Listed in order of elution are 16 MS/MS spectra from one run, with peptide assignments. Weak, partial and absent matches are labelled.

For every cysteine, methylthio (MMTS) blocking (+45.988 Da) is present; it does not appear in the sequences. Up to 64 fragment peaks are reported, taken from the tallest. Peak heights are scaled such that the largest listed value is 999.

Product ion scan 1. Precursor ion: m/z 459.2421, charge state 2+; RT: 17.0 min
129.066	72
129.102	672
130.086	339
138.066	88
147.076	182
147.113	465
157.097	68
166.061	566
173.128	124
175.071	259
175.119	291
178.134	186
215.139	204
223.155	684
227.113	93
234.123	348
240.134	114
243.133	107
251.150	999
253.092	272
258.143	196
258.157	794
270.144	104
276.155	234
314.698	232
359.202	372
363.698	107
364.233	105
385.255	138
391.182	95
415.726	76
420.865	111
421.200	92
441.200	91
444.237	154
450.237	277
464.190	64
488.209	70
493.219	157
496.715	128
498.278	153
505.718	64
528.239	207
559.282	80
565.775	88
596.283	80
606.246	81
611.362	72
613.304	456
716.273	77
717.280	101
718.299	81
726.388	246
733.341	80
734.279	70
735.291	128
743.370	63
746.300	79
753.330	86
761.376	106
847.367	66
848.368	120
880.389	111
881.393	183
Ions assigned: none
Best hit: no peptide assigned

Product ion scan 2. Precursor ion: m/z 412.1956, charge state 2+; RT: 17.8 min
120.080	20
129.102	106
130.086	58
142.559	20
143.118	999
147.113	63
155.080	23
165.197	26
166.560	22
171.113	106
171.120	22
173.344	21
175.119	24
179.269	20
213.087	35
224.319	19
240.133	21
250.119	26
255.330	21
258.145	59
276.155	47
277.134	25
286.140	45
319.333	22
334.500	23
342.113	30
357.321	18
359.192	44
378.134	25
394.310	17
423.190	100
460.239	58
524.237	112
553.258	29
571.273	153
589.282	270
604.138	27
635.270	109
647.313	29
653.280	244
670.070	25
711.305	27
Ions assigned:
143.12 → a2
589.28 → y5-CH4SO
653.28 → y5
524.24 → y4
635.27 → y5-H2O
171.11 → b2
129.10 → y1-H2O
423.19 → y3
147.11 → y1
258.15 → y2-H2O
460.24 → y4-CH4SO
130.09 → y1-NH3
276.16 → y2
359.19 → y3-CH4SO
378.13 → int ETM(ox)
Best hit: GIETM(ox)EK
Confidence: highly likely

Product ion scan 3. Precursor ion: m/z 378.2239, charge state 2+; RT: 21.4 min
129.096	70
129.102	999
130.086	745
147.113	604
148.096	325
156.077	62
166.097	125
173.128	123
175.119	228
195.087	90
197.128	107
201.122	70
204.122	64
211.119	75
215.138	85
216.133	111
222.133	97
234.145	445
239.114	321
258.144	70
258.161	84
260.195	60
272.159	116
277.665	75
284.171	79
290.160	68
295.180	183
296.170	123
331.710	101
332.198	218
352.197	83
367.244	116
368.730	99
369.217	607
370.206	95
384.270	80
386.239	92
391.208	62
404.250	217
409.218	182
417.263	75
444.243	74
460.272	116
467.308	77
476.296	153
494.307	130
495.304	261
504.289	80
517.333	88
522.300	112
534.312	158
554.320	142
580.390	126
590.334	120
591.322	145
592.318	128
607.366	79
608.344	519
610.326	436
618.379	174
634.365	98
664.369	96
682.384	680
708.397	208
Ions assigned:
129.10 → y1-H2O
130.09 → y1-NH3
369.22 → prec-H2O^2+
147.11 → y1
234.15 → y2
239.11 → b2
404.25 → y4
409.22 → b4
618.38 → y6
591.32 → b6-H2O
494.31 → a5
272.16 → int TLG
522.30 → b5
216.13 → y2-H2O
386.24 → y4-H2O
517.33 → y5
352.20 → b3
504.29 → b5-H2O
211.12 → a2
258.14 → int GLS
391.21 → b4-H2O
Best hit: HTLGLSK
Confidence: highly likely

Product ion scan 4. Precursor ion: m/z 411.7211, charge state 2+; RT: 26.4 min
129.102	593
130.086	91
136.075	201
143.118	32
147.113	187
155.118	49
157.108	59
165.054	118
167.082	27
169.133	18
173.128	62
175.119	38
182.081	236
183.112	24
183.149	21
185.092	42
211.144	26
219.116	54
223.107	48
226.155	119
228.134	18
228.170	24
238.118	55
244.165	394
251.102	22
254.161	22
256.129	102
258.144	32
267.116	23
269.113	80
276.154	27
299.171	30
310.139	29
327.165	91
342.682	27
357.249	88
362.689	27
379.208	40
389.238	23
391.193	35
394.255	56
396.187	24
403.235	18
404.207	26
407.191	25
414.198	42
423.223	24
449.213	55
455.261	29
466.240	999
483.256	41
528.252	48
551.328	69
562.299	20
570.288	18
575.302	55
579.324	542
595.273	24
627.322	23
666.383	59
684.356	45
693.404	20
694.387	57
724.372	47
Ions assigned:
129.10 → y1-H2O
147.11 → y1
130.09 → y1-NH3
258.14 → y2-H2O
276.15 → y2
211.14 → b2-NH3
595.27 → y5
423.22 → y3
228.17 → b2
Best hit: KVGDFEK
Confidence: about even
Probably co-isolated: RPPDLPK [z=2] - y2 244.17, b2 254.16, y3 357.25, b4 466.24, b5 579.32, y6 666.38

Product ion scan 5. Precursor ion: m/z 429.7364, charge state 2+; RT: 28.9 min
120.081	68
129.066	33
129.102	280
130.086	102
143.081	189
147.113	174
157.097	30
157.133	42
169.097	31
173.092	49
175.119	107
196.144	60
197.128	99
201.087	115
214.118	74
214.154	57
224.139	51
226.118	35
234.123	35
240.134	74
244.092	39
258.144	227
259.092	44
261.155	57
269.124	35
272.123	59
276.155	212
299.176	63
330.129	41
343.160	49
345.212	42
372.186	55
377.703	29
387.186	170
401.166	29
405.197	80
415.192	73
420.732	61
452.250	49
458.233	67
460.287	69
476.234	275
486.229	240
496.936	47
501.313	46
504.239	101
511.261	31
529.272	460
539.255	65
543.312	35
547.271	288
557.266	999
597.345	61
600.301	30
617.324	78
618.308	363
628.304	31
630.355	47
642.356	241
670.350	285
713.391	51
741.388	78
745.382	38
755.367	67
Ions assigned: none
Best hit: not identified

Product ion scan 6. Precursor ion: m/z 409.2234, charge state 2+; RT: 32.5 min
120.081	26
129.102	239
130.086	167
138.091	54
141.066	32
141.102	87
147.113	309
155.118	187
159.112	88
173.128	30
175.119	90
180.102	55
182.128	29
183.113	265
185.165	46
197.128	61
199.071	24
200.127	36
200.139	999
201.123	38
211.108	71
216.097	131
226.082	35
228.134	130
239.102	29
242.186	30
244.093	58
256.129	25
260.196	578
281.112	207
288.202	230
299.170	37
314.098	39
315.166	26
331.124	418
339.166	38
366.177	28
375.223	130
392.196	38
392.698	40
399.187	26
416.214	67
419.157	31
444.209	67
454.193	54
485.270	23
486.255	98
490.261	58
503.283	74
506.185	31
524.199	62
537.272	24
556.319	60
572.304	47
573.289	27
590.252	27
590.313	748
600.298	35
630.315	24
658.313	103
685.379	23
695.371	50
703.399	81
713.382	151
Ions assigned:
200.14 → a2
590.31 → y5
260.20 → y2
331.12 → int SQD
147.11 → y1
183.11 → int LS-H2O
129.10 → y1-H2O
130.09 → y1-NH3
216.10 → int SQ
228.13 → b2
375.22 → y3
486.26 → y4-NH3
703.40 → y6
503.28 → y4
211.11 → b2-NH3
444.21 → int LSQD
244.09 → int QD
572.30 → y5-H2O
201.12 → int LS
242.19 → y2-H2O
173.13 → int LS-CO
573.29 → y5-NH3
315.17 → b3
485.27 → y4-H2O
Best hit: NLSQDIK
Confidence: highly likely

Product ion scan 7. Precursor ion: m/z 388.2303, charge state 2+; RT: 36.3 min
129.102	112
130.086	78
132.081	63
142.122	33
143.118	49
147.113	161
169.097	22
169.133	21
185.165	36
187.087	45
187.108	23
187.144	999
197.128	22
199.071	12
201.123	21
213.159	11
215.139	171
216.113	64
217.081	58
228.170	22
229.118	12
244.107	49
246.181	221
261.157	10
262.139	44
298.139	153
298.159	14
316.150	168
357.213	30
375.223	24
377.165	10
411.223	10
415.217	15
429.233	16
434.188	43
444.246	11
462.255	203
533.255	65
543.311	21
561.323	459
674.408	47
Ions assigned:
187.14 → a2
561.32 → y5
246.18 → y2
462.26 → y4
215.14 → b2
316.15 → int VSE
147.11 → y1
298.14 → int VSE-H2O
129.10 → y1-H2O
130.09 → y1-NH3
217.08 → int SE
674.41 → y6
185.17 → int LV-CO
357.21 → y3-H2O
375.22 → y3
187.11 → int VS
169.10 → int VS-H2O
197.13 → b2-H2O
228.17 → y2-H2O
201.12 → int EV-CO
543.31 → y5-H2O
429.23 → int LVSE
415.22 → int VSEV
229.12 → int EV
199.07 → int SE-H2O
213.16 → int LV
444.25 → y4-H2O
Best hit: TLVSEVK
Confidence: almost certain

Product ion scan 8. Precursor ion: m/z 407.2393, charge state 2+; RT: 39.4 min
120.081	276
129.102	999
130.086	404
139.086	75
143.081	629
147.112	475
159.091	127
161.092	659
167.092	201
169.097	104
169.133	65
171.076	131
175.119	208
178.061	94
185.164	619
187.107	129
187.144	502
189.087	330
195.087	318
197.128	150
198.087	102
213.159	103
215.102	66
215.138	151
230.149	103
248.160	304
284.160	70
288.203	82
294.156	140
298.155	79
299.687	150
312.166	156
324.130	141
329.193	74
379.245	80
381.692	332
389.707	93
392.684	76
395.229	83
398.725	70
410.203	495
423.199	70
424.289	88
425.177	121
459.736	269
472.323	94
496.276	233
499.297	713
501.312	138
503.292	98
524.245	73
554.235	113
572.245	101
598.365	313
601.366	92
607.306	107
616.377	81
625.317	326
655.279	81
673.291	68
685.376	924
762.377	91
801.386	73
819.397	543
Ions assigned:
685.38 → y6
499.30 → y5
175.12 → y1
312.17 → y3-NH3
159.09 → W immonium
298.16 → b2-NH3
329.19 → y3
398.73 → prec-NH3^2+
Best hit: KWGLGPR
Confidence: about even

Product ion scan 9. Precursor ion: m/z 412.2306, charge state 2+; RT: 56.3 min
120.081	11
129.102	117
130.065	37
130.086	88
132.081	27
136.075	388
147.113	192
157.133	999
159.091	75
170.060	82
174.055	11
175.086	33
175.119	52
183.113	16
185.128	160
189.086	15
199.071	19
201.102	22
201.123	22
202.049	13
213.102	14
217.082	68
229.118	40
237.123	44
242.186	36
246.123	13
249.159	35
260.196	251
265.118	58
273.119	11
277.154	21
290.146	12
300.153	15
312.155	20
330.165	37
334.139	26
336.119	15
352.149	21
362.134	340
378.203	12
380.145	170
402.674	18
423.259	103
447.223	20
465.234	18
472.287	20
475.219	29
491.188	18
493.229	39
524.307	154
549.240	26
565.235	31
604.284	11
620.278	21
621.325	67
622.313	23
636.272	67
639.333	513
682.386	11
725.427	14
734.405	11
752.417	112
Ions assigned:
157.13 → a2
639.33 → y5
136.08 → Y immonium
362.13 → int DTY-H2O
260.20 → y2
147.11 → y1
380.15 → int DTY
185.13 → b2
524.31 → y4
129.10 → y1-H2O
752.42 → y6
423.26 → y3
130.09 → y1-NH3
217.08 → int DT
621.33 → y5-H2O
265.12 → int TY
237.12 → int TY-CO
229.12 → int LD
493.23 → int LDTY
330.17 → int LDT
242.19 → y2-H2O
249.16 → int YL-CO
622.31 → y5-NH3
201.12 → int LD-CO
277.15 → int YL
312.16 → int LDT-H2O
199.07 → int DT-H2O
189.09 → int DT-CO
300.15 → b3
378.20 → int TYL
734.41 → y6-H2O
Best hit: ALDTYLK
Confidence: highly likely

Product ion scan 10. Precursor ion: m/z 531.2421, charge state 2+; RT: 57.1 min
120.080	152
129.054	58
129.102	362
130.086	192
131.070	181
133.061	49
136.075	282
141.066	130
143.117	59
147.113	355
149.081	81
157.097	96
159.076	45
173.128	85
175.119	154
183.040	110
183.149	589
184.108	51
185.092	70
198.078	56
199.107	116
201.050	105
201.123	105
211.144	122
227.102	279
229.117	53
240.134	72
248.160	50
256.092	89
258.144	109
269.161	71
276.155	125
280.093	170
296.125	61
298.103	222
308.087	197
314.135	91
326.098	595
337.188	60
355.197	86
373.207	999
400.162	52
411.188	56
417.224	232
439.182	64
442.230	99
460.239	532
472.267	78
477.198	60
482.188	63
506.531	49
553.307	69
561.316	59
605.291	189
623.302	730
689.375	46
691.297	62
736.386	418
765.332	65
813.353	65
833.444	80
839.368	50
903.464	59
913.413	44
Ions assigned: none
Best hit: not identified

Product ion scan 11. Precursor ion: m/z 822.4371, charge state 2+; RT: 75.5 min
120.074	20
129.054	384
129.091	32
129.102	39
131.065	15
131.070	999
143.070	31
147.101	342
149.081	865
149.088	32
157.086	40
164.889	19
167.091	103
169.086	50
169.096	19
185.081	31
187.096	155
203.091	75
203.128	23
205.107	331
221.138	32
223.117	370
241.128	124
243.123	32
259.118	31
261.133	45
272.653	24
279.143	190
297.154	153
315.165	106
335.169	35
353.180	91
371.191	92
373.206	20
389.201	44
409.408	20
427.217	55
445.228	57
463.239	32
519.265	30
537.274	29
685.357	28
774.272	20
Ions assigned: none
Best hit: unassigned

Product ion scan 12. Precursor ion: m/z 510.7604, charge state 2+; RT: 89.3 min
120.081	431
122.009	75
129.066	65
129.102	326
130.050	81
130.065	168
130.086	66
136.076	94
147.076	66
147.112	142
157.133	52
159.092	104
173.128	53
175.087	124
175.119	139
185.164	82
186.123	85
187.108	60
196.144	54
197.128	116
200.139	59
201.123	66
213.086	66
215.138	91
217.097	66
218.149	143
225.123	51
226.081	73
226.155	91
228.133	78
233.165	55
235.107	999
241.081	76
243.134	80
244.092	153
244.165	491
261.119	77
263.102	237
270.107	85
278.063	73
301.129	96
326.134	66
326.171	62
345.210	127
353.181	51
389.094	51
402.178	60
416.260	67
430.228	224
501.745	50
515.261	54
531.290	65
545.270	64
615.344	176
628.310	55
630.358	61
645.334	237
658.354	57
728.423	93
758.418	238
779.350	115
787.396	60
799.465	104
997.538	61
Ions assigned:
235.11 → a2
244.17 → y2
120.08 → F immonium
129.10 → y1-H2O
758.42 → y6
263.10 → b2
645.33 → y5
147.11 → y1
345.21 → y3
159.09 → W immonium
301.13 → int NW
226.16 → y2-H2O
228.13 → int IN
130.09 → y1-NH3
531.29 → y4
402.18 → int NWT
200.14 → int IN-CO
628.31 → y5-NH3
515.26 → int INWT
Best hit: DFINWTPK
Confidence: almost certain

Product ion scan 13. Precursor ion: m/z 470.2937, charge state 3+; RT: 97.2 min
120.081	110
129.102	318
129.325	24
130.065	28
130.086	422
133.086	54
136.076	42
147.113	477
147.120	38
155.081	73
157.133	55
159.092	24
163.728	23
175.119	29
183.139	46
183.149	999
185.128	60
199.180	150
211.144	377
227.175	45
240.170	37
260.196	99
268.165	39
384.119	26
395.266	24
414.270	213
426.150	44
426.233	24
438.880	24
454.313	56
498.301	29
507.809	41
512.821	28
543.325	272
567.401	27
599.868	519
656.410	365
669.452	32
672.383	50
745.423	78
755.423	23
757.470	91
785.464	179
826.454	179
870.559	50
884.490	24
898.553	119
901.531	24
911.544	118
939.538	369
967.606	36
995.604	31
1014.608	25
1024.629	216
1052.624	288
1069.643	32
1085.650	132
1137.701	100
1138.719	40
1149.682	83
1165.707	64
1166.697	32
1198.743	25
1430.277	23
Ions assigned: none
Best hit: unidentified

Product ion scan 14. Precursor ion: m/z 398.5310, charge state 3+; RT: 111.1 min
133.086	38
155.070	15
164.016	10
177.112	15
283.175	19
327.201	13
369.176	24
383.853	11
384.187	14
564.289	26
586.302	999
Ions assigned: none
Best hit: none found

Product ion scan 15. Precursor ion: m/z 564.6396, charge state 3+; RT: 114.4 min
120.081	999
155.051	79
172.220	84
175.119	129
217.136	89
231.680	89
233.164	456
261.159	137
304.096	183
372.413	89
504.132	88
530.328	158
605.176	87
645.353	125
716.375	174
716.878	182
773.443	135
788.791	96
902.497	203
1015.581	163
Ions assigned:
120.08 → F immonium
233.16 → a2
902.50 → y7
304.10 → int MGD
716.88 → y12^2+ isotope
716.38 → y12^2+
1015.58 → y8
530.33 → y4
261.16 → b2
773.44 → y6
175.12 → y1
645.35 → y5
Best hit: FLMGDLLEKDELIR
Confidence: almost certain

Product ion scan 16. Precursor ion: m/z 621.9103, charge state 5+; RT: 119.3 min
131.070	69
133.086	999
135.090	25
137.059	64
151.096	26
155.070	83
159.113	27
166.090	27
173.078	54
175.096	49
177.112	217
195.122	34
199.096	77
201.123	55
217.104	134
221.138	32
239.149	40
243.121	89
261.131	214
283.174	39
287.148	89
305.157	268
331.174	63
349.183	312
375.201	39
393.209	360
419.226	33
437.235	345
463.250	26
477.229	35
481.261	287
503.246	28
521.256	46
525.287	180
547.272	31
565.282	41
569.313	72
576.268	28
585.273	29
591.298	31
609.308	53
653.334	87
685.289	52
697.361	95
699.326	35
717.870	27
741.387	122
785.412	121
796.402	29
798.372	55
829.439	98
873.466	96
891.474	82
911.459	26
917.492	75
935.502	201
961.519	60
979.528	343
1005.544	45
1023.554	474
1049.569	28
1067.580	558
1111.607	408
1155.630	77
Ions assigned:
798.37 → y6
685.29 → y5
699.33 → y11^2+
585.27 → y9^2+
796.40 → b15-H2O^2+
576.27 → y9-H2O^2+
911.46 → y7
Best hit: IFHSGPLLHQGYTASVDIEELLEDHER
Confidence: about even

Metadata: Sample source (organism): Marchantia polymorpha. Protease for the digest: trypsin. Recorded with HCD fragmentation (instrument: Orbitrap Exploris 480).